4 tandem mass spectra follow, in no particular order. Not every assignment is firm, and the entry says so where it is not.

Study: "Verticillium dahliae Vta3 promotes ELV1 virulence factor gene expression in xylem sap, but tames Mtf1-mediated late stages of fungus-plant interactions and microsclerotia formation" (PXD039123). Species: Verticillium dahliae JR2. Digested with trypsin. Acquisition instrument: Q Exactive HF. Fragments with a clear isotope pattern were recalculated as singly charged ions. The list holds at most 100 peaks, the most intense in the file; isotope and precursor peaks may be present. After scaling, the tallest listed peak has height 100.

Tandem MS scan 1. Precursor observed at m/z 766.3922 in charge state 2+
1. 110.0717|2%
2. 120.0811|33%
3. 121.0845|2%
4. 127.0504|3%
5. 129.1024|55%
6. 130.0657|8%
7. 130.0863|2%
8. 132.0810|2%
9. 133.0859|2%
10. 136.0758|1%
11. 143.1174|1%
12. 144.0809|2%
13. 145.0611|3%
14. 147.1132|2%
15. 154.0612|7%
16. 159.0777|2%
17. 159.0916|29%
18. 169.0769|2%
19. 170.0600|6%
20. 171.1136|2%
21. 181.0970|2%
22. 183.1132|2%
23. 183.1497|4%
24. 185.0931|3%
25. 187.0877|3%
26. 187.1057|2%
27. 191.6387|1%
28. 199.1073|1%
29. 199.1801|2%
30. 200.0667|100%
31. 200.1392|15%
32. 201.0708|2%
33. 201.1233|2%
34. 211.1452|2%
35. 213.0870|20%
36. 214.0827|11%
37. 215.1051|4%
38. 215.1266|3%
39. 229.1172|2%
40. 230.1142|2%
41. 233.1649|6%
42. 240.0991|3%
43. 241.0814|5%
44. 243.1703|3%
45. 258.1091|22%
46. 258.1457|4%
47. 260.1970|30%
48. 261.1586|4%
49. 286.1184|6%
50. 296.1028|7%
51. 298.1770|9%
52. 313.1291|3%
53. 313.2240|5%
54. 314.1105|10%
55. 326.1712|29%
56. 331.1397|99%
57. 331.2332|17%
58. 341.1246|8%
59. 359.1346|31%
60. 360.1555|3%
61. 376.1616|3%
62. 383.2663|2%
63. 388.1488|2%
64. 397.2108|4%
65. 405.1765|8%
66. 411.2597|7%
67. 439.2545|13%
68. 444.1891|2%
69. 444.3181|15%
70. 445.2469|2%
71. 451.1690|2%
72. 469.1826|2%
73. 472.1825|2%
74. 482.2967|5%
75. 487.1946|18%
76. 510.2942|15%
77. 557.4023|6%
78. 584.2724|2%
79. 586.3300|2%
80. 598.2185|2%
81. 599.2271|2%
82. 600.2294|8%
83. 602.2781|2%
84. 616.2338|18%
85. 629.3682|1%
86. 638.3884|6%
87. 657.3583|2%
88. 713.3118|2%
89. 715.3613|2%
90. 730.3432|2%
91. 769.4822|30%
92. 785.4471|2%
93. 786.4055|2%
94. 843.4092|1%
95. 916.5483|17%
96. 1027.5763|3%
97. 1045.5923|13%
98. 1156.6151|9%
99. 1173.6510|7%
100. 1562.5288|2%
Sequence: [+57.0215]-DWQEFPDILAKL
Probability correct: 0.65
Runners-up: D[+57.0215]WQEFPDILAKL, probability 0.05; something else, probability 0.30
The fragments leave the site open.
Measured neutral mass: 1530.770 Da
Interpreted peaks for the leading candidate:
120.0811 imm. F
121.0845 imm. F iso1
145.0611 a1
159.0916 imm. W
185.0931 internal-PD-CO
200.1392 internal-AK
201.1233 internal-DI-CO
213.0870 internal-PD
229.1172 internal-DI
230.1142 internal-QE-CO
240.0991 internal-QE-H2O
243.1703 y2-NH3
258.1091 internal-QE
260.1970 y2
313.2240 y3-H2O
326.1712 internal-PDI
331.1397 a2
331.2332 y3
341.1246 b2-H2O
359.1346 b2
360.1555 internal-FPD
405.1765 internal-QEF
439.2545 internal-PDIL
444.1891 internal-WQE
444.3181 y4
469.1826 b3-H2O
487.1946 b3
510.2942 internal-PDILA
557.4023 y5
616.2338 b4
638.3884 internal-PDILAK
769.4822 y7
916.5483 y8
1027.5763 y9-H2O
1045.5923 y9
1156.6151 y10-NH3
1173.6510 y10

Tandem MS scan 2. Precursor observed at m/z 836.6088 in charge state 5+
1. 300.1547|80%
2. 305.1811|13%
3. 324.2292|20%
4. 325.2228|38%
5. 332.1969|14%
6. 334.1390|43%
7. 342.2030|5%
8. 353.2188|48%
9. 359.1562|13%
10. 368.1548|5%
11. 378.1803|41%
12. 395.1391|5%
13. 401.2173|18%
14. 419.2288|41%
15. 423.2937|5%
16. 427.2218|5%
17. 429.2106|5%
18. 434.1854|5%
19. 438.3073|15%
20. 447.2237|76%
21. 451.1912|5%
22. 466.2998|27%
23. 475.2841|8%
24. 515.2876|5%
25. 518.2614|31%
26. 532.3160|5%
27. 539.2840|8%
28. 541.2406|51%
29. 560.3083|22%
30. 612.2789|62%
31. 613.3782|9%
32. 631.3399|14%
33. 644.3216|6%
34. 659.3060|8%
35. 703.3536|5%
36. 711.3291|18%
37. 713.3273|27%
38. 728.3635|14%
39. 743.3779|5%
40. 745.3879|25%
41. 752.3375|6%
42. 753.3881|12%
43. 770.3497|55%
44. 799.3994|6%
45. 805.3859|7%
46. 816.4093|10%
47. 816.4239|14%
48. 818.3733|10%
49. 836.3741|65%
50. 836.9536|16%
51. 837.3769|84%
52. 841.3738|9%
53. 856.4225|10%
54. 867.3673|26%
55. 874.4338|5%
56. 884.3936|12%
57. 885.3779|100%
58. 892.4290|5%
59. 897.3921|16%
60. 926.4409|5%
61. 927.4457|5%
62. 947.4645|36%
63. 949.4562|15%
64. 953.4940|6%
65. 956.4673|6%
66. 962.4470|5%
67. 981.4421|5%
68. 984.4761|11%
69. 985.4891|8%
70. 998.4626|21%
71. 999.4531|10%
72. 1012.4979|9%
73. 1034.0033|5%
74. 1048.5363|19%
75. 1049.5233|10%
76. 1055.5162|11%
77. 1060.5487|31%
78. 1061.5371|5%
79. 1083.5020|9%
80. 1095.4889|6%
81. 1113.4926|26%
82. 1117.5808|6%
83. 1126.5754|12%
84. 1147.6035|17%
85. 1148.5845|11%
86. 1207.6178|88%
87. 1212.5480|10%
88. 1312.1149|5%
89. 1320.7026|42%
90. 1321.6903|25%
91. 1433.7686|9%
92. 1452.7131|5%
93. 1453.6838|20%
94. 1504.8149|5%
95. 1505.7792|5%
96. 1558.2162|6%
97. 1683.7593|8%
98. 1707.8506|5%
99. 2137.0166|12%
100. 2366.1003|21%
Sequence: IDAFIANAGATADSGVIDGTKEAWDHVIQVDLN[+0.9840]GTAYC[+57.0215]AK
Probability correct: 0.90
Precursor mass error: +4.2 ppm
Measured neutral mass: 4178.008 Da
Order not shown by the fragments: I1-A3, G9-V27, I28-Q29, C38-K40
Interpreted peaks:
300.1547 b3
332.1969 internal-AFI
334.1390 internal-DAF
359.1562 internal-ATAD
378.1803 y3
395.1391 internal-AYC[+57.0215]
419.2288 a4
429.2106 b4-H2O
434.1854 y8-H2O^2+
447.2237 b4
532.3160 a5
541.2406 y4
560.3083 b5
612.2789 y5
631.3399 b6
713.3273 y6
728.3635 b7-NH3
745.3879 b7
752.3375 y7-H2O
770.3497 y7
799.3994 b8-NH3
816.4239 b8
856.4225 b9-NH3
867.3673 y8-H2O
885.3779 y8
927.4457 b10-NH3
981.4421 y9-NH3
998.4626 y9
1095.4889 y10-H2O
1113.4926 y10
1212.5480 y11
1453.6838 y13

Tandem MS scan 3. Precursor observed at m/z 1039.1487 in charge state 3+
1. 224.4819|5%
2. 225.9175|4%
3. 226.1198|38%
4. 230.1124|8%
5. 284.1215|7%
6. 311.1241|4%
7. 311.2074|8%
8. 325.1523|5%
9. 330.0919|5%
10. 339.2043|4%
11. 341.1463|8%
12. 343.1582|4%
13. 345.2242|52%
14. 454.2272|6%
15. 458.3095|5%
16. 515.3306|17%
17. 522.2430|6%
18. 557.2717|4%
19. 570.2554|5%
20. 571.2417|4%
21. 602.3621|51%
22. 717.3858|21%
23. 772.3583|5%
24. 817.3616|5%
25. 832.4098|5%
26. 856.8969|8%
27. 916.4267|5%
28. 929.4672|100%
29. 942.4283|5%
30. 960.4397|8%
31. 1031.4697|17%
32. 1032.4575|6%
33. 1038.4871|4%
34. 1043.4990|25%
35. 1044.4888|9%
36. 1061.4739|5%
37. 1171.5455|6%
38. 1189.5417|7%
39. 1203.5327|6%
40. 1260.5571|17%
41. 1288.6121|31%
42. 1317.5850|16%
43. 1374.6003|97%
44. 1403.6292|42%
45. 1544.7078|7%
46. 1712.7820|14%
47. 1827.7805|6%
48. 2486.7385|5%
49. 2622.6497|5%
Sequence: [+57.0215]-APFPSTNSTTQVDPAGLGGGC[+57.0215]NPDDSGIGIR
Probability correct: 0.55
Runners-up: something else, probability 0.45
Measured neutral mass: 3114.424 Da
Interpreted peaks:
226.1198 b2
230.1124 internal-TQ
284.1215 internal-DPA
341.1463 internal-DPAG
343.1582 internal-QVD
345.2242 y3
458.3095 y4
515.3306 y5
557.2717 b5
602.3621 y6
717.3858 y7
772.3583 b7
832.4098 y8
856.8969 y18^2+
929.4672 y9
942.4283 b9-H2O
960.4397 b9
1043.4990 y10
1061.4739 b10
1171.5455 b11-H2O
1189.5417 b11
1203.5327 y11
1260.5571 y12
1288.6121 b12
1317.5850 y13
1374.6003 y14
1403.6292 b13
1544.7078 y16
1712.7820 y18

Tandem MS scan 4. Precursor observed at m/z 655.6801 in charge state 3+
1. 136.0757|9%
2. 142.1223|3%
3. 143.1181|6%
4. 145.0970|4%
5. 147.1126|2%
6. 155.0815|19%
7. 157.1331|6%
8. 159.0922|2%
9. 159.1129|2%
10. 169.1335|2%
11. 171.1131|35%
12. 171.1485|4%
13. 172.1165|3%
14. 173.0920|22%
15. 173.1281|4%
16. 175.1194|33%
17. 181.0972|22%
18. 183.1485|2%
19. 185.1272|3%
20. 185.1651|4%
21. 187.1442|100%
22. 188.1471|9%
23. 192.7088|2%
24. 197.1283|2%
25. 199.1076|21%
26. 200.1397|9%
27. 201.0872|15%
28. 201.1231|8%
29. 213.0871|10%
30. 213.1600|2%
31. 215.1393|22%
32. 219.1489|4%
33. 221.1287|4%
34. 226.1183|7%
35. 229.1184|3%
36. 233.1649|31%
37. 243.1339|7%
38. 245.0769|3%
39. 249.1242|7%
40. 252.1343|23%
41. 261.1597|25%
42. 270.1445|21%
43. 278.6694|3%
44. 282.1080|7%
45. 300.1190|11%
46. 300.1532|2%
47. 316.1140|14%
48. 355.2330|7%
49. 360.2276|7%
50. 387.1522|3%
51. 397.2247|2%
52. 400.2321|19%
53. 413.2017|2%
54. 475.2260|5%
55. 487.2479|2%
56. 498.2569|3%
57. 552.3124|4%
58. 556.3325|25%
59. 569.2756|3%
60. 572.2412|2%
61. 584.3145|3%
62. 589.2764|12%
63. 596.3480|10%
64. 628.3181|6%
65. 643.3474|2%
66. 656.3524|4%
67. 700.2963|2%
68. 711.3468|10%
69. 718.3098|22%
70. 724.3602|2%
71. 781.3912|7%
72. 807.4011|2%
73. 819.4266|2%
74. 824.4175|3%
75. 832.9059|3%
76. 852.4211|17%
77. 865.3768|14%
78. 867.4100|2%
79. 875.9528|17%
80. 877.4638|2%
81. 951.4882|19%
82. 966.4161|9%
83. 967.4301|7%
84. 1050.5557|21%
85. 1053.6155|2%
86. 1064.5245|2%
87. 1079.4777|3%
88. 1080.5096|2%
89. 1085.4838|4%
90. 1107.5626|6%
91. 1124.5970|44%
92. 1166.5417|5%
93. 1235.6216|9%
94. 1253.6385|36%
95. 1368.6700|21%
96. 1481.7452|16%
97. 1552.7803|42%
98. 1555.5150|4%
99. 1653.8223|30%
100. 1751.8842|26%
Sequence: TIPTALDEPWLGDRPQR
Probability correct: 0.99
Precursor mass error: +3.5 ppm
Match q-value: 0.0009
Measured neutral mass: 1964.018 Da
Order not shown by the fragments: T1-I2, P9-D13, P15-Q16
Interpreted peaks:
143.1181 internal-LG-CO
145.0970 internal-TA-CO
155.0815 internal-TA-H2O
157.1331 internal-AL-CO
159.0922 imm. W
171.1131 internal-LG
172.1165 internal-LG iso1
173.0920 internal-TA
175.1194 y1
181.0972 internal-PT-H2O
185.1272 internal-AL
187.1442 a2
188.1471 a2 iso1
197.1283 b2-H2O
199.1076 internal-PT
201.1231 internal-LD-CO
215.1393 b2
226.1183 internal-PQ
229.1184 internal-LD
245.0769 internal-DE
252.1343 internal-PTA-H2O
270.1445 internal-PTA
278.6694 y4^2+
300.1532 internal-ALD
397.2247 internal-PWL
400.2321 y3
498.2569 internal-PTALD
556.3325 y4
569.2756 internal-PWLGD
711.3468 y6-NH3
875.9528 y15^2+
1107.5626 y9-NH3
1124.5970 y9
1235.6216 y10-H2O
1253.6385 y10
1368.6700 y11
1481.7452 y12
1552.7803 y13
1653.8223 y14